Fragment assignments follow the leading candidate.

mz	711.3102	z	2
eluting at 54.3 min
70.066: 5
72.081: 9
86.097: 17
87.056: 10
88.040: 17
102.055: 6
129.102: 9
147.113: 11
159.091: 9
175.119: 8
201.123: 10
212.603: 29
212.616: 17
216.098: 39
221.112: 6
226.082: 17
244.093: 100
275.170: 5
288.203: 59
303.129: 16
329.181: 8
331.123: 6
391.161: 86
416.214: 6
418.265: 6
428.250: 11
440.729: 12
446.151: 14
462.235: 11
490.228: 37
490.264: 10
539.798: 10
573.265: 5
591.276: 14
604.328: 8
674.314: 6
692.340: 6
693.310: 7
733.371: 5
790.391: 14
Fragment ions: y1 +K (147.113), y4 +TGL (418.265), y6 +GE (604.328), y7 +E (733.371), y8 +G (790.391), b2 +NE (244.093), b3 +S (331.123), b4 +D (446.151), y1-H2O (129.102), b2-H2O (226.082), a1 (87.056), a2 (216.098), a3 (303.129), L/I immonium (86.097), D immonium (88.040), E immonium (102.055), W immonium (159.091)
Assignment: NESDWGEGETGLK
Confidence: very strong, 99%
Elemental formula: C59H88N16O25
Monoisotopic mass: 1420.6107 Da
Protein match: Malate dehydrogenase (Oxaloacetate-decarboxylating) (CNAG_04326, J9VRH6)
Taxon: Cryptococcus neoformans
Residues whose order the peaks leave open: N1-E2, G8-E9, T10-L12

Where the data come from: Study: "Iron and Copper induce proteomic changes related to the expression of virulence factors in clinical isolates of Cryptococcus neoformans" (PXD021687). The sample was obtained from Cryptococcus neoformans VNI. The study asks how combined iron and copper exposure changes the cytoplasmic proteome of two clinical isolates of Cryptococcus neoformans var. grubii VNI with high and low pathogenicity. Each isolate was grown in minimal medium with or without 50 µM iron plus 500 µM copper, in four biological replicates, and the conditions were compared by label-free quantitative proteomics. Cells were broken by bead beating in lysis buffer and the cytoplasmic extract was cleaned on a concentrator gel. Proteins were reduced, alkylated and digested in-gel with trypsin. Label-free nanoLC-MS/MS was run on an EASY-nLC1000 with a Q Exactive HF. Recorded for this sample: strain: clinical isolate 2807 (VNI); material: cytoplasmic protein extract of yeast cells; medium: minimal medium. Digestion enzyme: trypsin. Which instrument? Q Exactive HF.